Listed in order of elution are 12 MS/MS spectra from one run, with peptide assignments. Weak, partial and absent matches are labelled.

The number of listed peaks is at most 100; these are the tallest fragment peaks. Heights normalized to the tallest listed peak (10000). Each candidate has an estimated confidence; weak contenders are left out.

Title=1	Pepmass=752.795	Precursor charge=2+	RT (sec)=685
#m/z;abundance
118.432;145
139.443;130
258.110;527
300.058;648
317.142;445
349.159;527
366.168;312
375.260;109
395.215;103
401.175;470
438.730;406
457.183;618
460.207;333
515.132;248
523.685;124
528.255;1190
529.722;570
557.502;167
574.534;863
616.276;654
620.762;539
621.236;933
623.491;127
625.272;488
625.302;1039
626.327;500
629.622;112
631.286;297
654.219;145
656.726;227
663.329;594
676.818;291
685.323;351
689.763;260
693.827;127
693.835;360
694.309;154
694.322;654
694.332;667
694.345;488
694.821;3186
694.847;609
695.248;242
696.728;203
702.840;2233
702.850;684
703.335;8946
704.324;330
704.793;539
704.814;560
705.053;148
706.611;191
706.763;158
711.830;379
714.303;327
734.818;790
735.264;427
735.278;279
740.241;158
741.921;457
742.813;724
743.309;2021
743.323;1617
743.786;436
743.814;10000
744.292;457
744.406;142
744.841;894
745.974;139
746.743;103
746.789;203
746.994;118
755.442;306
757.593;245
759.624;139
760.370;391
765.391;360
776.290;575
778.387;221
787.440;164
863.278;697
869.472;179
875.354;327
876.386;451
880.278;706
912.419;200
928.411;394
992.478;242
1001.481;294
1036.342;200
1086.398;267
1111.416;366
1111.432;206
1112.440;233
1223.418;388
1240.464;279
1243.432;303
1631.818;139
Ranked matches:
1) YTEY[+79.9663]NEPHESR: 90%
Precursor neutral mass: 1503.575 Da
Annotated peaks:
a3: 366.168
y4: 528.255
y5: 625.302
b10-H2O(2+): 656.726
p-H2O(2+): 743.786
p-H2O(2+) iso1: 744.292
b6: 880.278
y8: 1111.416
y9: 1240.464
b9: 1243.432

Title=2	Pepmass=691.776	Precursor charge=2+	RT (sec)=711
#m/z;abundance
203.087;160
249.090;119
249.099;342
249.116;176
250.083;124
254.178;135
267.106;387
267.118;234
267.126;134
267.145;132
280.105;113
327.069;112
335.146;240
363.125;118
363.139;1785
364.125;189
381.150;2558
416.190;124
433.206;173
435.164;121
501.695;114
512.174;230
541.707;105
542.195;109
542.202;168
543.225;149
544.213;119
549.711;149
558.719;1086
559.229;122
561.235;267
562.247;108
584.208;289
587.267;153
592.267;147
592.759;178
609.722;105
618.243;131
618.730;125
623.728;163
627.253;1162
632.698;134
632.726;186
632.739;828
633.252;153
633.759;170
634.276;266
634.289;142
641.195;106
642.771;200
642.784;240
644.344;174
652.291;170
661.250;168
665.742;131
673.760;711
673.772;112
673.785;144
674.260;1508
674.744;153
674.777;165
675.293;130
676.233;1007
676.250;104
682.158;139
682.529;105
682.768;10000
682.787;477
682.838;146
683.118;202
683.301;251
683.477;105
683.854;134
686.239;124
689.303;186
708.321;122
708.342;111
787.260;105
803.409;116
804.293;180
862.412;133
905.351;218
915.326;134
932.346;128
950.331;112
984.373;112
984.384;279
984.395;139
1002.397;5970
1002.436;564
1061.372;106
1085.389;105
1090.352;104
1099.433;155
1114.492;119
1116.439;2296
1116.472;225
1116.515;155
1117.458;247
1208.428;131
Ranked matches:
1) EHNPTQY[+79.9663]EER: 99%
Precursor neutral mass: 1381.537 Da
Annotated peaks:
b2-H2O: 249.099
b2: 267.106
b3-H2O: 363.139
b3-NH3: 364.125
b3: 381.150
y3: 433.206
y7(2+): 501.695
y8-H2O(2+): 549.711
y8(2+): 558.719
b5-H2O: 561.235
y9-H2O(2+): 618.243
y9-NH3(2+): 618.730
y9(2+): 627.253
p-H3PO4(2+): 642.784
y4: 676.233
p-H2O(2+): 682.768
b6-H2O: 689.303
y5-NH3: 787.260
y5: 804.293
y6: 905.351
b7-H2O: 932.346
b7: 950.331
y7-H2O: 984.384
y7: 1002.397
b8-H2O: 1061.372
y8: 1116.439
b9: 1208.428

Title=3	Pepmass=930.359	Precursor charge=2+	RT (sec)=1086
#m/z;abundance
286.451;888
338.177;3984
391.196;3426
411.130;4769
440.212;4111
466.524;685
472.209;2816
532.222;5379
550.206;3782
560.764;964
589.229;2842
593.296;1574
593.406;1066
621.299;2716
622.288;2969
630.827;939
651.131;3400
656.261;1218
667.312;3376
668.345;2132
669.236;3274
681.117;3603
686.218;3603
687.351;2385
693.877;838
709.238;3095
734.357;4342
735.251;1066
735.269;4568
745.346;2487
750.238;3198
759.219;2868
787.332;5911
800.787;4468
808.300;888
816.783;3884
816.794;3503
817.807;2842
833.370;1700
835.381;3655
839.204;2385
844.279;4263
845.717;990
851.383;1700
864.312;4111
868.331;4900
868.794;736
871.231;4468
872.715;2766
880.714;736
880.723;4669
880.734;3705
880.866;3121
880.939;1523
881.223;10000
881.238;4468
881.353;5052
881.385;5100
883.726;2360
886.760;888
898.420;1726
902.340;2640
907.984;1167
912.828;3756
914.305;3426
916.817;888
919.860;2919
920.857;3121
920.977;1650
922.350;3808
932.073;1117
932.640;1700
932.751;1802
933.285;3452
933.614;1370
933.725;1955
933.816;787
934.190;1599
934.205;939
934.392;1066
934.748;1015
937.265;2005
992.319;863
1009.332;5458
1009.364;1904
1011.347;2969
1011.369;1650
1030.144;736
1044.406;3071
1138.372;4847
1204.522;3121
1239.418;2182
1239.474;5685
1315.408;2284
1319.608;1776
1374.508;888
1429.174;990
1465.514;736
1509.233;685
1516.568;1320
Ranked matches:
1) VQYTETEPY[+79.9663]HNY[+79.9663]R: 90%
Precursor neutral mass: 1858.703 Da
Annotated peaks:
b3: 391.196
a5: 593.296
b5: 621.299
b10-NH3(2+): 656.261
y10(2+): 735.269
y11(2+): 816.794
b7-H2O: 833.370
b7: 851.383
p-H3PO4(2+): 881.353
y6-NH3: 992.319
y6: 1009.332
y7: 1138.372
y8: 1239.418

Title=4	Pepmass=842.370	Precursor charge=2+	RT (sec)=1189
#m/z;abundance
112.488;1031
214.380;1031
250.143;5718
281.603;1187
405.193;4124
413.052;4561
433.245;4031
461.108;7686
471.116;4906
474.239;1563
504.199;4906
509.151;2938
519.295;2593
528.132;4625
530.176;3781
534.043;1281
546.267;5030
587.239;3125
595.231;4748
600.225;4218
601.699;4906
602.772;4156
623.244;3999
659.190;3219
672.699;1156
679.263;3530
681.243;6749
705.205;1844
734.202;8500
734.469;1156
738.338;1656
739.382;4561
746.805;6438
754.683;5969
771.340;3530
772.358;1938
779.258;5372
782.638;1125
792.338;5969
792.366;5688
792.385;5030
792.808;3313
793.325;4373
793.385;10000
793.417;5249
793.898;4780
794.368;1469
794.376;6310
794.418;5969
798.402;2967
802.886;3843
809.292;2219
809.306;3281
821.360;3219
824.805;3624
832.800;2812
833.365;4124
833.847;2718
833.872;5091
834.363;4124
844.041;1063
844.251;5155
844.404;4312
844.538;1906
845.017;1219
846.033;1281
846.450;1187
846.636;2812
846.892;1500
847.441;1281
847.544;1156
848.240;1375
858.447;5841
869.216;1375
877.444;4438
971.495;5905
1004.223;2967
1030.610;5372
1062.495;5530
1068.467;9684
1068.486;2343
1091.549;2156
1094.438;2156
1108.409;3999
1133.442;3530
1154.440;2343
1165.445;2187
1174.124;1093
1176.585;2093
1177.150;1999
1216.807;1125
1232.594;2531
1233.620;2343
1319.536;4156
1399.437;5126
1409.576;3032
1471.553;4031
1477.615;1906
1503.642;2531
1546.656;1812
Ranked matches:
1) HAY[+79.9663]GLGEHYNSVTR: 90%
Precursor neutral mass: 1682.725 Da
Annotated peaks:
b4: 509.151
b6: 679.263
y6: 739.382
b13-NH3(2+): 746.805
p-H3PO4(2+): 793.385
p-H2O(2+): 833.365
p-NH3(2+): 833.847
p-H2O(2+) iso1: 833.872
y9: 1062.495
b9: 1108.409
y11: 1232.594
y13: 1546.656

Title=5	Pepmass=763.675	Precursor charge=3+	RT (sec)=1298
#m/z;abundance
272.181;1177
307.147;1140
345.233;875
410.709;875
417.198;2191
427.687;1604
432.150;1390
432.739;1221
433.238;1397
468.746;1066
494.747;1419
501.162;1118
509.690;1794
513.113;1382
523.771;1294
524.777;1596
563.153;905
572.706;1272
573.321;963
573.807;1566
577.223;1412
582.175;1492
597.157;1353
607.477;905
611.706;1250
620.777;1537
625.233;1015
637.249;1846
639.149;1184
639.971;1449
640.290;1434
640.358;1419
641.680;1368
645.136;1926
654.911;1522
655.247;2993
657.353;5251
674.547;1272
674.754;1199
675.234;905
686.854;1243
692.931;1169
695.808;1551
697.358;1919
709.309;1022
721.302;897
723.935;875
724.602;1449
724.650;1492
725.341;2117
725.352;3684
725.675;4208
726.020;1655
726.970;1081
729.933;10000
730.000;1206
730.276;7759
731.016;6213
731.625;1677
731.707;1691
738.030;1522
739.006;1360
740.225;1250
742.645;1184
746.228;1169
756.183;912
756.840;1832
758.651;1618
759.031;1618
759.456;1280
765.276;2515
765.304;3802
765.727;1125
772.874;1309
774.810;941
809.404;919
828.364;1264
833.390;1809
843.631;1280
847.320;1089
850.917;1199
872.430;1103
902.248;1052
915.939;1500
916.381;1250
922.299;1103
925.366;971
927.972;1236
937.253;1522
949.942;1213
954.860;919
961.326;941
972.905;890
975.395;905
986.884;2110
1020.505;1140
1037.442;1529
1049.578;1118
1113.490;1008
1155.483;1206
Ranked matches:
1) AERTS[+79.9663]PSS[+79.9663]PAPLPHQEATPR: 60%
2) AERTS[+79.9663]PS[+79.9663]SPAPLPHQEATPR: 15%
3) AERT[+79.9663]SPSS[+79.9663]PAPLPHQEATPR: 10%
Precursor neutral mass: 2288.003 Da
Annotated peaks (top candidate):
y7-H2O(2+): 410.709
y9(2+): 524.777
b10(2+): 572.706
b5: 625.233
y12(2+): 657.353
p-H3PO4(3+): 731.016
y16(2+): 916.381
b9-H3PO4: 975.395

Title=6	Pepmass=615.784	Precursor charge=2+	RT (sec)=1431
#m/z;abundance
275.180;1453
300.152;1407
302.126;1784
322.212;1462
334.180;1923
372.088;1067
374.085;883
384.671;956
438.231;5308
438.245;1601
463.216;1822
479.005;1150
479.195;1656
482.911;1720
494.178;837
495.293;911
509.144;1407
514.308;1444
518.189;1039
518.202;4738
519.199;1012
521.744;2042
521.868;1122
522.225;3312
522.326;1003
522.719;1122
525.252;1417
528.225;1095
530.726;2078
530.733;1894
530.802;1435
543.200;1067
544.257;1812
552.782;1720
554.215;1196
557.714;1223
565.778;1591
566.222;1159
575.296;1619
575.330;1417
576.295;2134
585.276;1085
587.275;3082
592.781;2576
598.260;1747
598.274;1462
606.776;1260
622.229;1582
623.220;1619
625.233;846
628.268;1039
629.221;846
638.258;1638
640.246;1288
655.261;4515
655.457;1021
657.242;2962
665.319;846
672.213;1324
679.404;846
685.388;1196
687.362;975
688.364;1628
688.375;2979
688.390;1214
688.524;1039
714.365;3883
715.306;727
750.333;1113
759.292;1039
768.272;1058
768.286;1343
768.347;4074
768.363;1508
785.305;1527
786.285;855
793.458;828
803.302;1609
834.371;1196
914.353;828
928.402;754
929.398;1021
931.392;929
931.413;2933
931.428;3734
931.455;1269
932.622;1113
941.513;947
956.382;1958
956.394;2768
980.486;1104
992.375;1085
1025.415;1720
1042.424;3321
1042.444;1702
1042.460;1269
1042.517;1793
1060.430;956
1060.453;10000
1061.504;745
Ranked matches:
1) GIEYLHY[+79.9663]QK: 99%
Precursor neutral mass: 1229.553 Da
Annotated peaks:
b3: 300.152
y5(2+): 384.671
b4: 463.216
internal-LHY[+79.9663]: 494.178
y3: 518.202
y7-NH3(2+): 522.225
y7(2+): 530.726
b5: 576.295
y8(2+): 587.275
p-H2O(2+): 606.776
y4: 655.261
internal-YLHY[+79.9663]: 657.242
y5: 768.347
a7: 928.402
y6: 931.413
b7: 956.394
y7-H2O: 1042.444
y7: 1060.453

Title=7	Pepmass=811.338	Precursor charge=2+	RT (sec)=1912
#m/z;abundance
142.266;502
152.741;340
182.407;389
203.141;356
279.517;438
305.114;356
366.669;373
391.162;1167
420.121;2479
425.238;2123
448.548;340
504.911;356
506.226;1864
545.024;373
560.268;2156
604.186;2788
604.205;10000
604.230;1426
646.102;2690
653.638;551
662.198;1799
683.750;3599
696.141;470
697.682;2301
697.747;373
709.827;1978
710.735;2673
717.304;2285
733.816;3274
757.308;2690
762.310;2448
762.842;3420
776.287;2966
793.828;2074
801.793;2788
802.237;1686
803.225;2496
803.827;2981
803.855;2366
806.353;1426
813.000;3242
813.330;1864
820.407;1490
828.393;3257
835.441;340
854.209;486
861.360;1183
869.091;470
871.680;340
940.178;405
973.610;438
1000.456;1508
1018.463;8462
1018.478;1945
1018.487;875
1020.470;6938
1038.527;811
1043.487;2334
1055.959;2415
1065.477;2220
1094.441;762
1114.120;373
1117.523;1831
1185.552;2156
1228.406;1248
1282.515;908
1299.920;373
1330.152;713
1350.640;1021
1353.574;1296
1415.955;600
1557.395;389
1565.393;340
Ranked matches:
1) KQSESEDTLPS[+79.9663]FSS: 75%
2) KQSESEDTLPSFS[+79.9663]S: 15%
Precursor neutral mass: 1620.661 Da
Annotated peaks (top candidate):
y5-H3PO4: 506.226
b5: 560.268
y5: 604.205
b13-H3PO4(2+): 709.827
b9-H2O: 1000.456
b9: 1018.463
b11: 1282.515

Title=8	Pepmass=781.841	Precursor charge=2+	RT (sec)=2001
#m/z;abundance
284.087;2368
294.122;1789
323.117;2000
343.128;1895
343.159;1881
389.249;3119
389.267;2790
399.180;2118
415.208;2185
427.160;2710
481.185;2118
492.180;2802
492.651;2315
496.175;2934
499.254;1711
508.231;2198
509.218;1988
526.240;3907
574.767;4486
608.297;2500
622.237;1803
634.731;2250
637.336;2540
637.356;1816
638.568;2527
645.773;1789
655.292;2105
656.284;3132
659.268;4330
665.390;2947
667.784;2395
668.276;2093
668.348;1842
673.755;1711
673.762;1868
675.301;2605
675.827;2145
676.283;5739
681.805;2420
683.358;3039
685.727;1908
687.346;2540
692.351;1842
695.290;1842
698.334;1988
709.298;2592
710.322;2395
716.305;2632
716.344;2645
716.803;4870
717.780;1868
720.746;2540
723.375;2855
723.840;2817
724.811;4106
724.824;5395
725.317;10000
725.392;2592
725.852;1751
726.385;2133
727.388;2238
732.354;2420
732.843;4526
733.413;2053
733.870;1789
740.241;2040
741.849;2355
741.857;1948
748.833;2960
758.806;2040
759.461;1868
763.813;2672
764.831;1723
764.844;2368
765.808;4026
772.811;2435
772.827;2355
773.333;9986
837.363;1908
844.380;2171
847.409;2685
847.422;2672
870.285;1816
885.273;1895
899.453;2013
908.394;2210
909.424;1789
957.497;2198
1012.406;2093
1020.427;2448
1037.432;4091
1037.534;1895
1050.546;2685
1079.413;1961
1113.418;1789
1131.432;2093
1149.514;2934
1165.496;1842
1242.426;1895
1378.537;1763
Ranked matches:
1) NPWQEY[+79.9663]NYLQK: 95%
Precursor neutral mass: 1561.667 Da
Annotated peaks:
b4-H2O: 508.231
b4-NH3: 509.218
b4: 526.240
b5: 655.292
y9-NH3(2+): 667.784
y9(2+): 676.283
y10-NH3(2+): 716.305
y10(2+): 724.811
p-H3PO4(2+): 732.843
p-H2O(2+): 772.827
p-NH3(2+): 773.333
y6: 908.394
y7-NH3: 1020.427
y7: 1037.432
y8: 1165.496

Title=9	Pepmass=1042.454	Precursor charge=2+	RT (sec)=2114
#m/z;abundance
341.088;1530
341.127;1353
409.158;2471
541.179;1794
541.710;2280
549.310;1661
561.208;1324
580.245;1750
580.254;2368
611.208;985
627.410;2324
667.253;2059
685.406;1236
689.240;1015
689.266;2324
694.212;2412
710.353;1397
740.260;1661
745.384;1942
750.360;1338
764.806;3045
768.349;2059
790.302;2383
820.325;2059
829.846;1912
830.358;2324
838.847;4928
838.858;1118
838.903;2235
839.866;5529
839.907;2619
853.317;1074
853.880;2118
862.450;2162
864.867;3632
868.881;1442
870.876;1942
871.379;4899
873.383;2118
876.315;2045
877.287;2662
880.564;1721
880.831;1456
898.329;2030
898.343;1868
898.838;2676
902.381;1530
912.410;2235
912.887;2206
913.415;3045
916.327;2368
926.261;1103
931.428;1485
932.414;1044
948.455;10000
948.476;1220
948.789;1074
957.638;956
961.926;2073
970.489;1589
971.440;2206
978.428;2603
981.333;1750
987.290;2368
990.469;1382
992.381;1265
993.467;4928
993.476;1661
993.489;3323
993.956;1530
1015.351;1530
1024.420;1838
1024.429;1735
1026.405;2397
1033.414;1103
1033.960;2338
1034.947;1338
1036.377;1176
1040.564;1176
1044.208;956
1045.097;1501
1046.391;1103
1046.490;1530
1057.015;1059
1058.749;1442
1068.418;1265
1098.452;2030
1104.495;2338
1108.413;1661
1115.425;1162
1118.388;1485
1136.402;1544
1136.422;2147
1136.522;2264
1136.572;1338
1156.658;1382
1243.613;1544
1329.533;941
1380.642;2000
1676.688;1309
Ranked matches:
1) GSDALS[+79.9663]ETSSVSHIEDLEK: 50%
2) GS[+79.9663]DALSETSSVSHIEDLEK: 30%
Precursor neutral mass: 2082.893 Da
Annotated peaks (top candidate):
b6: 611.208
b7: 740.260
b9-H3PO4: 830.358
y15-NH3(2+): 868.881
y17-NH3(2+): 961.926
y8: 970.489
p-H3PO4(2+): 993.467
b10: 1015.351
p-NH3(2+): 1033.960
y11: 1243.613

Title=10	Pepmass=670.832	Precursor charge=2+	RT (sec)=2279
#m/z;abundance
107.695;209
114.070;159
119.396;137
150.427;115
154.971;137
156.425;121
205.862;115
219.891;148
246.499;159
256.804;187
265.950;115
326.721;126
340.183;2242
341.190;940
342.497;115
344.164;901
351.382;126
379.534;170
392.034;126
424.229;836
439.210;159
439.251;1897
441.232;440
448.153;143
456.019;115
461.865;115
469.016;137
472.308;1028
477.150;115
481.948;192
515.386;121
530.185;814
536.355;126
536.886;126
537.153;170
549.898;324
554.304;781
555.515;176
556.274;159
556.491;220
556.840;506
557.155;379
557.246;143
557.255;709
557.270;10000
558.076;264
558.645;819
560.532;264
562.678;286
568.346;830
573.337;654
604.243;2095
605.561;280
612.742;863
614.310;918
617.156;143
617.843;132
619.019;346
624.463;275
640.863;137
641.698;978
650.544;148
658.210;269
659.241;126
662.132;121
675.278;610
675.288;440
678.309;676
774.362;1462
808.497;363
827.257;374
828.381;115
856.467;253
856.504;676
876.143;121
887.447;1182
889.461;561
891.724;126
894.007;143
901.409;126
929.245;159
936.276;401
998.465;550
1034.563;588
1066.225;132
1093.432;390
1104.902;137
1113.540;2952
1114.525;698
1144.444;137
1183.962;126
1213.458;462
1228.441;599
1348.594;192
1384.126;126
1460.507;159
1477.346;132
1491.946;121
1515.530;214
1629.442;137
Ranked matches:
1) NIPEIVAVY[+79.9663]SR: 99%
Precursor neutral mass: 1339.649 Da
Annotated peaks:
y9(2+): 557.270
y4: 604.243
y5: 675.288
y6: 774.362
y7: 887.447
y8-H2O: 998.465
y9: 1113.540

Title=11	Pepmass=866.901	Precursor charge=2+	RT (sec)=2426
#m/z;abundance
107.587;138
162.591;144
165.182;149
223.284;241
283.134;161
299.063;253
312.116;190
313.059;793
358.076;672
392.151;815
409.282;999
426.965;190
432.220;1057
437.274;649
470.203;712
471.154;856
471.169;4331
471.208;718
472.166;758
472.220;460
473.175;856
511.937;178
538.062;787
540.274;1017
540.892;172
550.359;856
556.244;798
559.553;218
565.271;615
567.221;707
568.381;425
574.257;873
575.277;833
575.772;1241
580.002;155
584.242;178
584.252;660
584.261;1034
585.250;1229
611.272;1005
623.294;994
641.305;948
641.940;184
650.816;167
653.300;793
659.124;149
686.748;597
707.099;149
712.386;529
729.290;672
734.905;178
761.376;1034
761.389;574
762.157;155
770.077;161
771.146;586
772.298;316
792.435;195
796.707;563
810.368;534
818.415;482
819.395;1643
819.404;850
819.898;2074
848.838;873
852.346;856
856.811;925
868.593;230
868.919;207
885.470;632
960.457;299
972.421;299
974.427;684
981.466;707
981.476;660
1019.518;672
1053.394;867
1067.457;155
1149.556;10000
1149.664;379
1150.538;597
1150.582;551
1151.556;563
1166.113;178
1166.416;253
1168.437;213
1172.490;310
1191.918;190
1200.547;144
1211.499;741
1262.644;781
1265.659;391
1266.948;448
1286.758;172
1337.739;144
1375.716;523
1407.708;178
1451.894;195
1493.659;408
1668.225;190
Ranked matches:
1) NY[+79.9663]LLPAGYSLEEQR: 90%
Precursor neutral mass: 1731.787 Da
Annotated peaks:
b2: 358.076
y3: 432.220
internal-Y[+79.9663]LL: 470.203
b3: 471.169
b4-NH3: 567.221
y10(2+): 575.277
b4: 584.252
y6: 761.376
b8: 972.421
y8: 981.466
y10: 1149.556
y11: 1262.644
y12: 1375.716

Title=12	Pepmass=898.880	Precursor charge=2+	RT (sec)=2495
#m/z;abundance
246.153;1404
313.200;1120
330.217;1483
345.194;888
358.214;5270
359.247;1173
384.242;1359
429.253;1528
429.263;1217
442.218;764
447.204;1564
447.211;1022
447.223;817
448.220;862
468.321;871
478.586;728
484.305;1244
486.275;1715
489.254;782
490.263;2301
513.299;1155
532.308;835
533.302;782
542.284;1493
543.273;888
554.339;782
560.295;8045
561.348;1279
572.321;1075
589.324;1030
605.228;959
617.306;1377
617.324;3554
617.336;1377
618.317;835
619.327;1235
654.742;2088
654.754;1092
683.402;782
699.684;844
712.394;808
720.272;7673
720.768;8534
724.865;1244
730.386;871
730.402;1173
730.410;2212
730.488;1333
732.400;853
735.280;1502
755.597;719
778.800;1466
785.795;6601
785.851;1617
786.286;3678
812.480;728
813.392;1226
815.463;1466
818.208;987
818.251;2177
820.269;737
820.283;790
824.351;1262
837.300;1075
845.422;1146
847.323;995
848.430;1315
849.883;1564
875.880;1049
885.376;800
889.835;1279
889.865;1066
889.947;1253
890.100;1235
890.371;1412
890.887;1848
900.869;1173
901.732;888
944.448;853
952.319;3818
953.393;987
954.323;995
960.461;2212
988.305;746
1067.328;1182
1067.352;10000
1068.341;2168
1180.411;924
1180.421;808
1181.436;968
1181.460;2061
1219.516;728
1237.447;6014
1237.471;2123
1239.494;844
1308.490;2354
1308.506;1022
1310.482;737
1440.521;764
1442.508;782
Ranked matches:
1) LLMMAGIDDC[+57.0215]Y[+79.9663]TSAR: 99%
Precursor neutral mass: 1795.745 Da
Annotated peaks:
y2: 246.153
a3: 330.217
b3: 358.214
internal-LMMA: 447.211
b4: 489.254
b5-H2O: 542.284
b5: 560.295
b6: 617.306
y11(2+): 654.754
b7-H2O: 712.394
y12(2+): 720.272
y12(2+) iso1: 720.768
b7: 730.402
y13(2+): 785.795
y6-NH3: 820.269
y6: 837.300
b8: 845.422
p-H3PO4(2+): 849.883
p-H2O(2+): 889.865
p-NH3(2+): 890.371
y7: 952.319
b9: 960.461
y8: 1067.352
y9: 1180.421
y10: 1237.447
y11: 1308.490

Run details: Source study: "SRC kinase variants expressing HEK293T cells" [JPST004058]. The sample comes from Homo sapiens. Sample details: strain: HEK293T; material: cell lysate; extract: TiO2 phosphopeptide enrichment. The digestion used trypsin.